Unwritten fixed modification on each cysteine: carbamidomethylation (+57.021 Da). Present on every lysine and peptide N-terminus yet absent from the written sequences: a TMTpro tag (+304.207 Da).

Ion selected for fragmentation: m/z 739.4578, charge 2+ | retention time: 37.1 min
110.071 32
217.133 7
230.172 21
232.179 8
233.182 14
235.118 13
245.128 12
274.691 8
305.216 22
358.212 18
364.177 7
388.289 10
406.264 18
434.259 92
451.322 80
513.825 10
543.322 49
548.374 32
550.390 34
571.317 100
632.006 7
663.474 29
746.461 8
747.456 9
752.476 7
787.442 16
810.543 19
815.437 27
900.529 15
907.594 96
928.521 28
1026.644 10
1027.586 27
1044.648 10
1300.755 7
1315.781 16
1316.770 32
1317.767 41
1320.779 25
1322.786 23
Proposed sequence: EHPFLVK (99%)
Modifications: only the fixed ones
Theoretical neutral mass: 1476.8950 Da
Mass error: +4.1 ppm
Intensity explained: 72%
Cleavages seen: 6 of 6
Organism: Homo sapiens
Observed mass: 1476.901 Da
Order not fixed by the main ion series: none
Fragment annotation: b2+ at 571.32; y5+ at 907.59; b1+ at 434.26; y1+ at 451.32; a2+ at 543.32; y2+ at 550.39; immonium H at 110.07; y3+ at 663.47; b5+ at 928.52; b4+ at 815.44; b6+ at 1027.59; cleaved tag at 305.22; y4+ at 810.54; int PFL at 358.21; a1+ at 406.26; a4+ at 787.44; a5+ at 900.53; int HP at 235.12; int PF at 245.13; y6+ at 1044.65; int PF-CO at 217.13

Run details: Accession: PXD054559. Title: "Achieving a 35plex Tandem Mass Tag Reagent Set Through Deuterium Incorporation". The origin of the sample is Homo sapiens. Cleaved with trypsin. Dissociation method: HCD.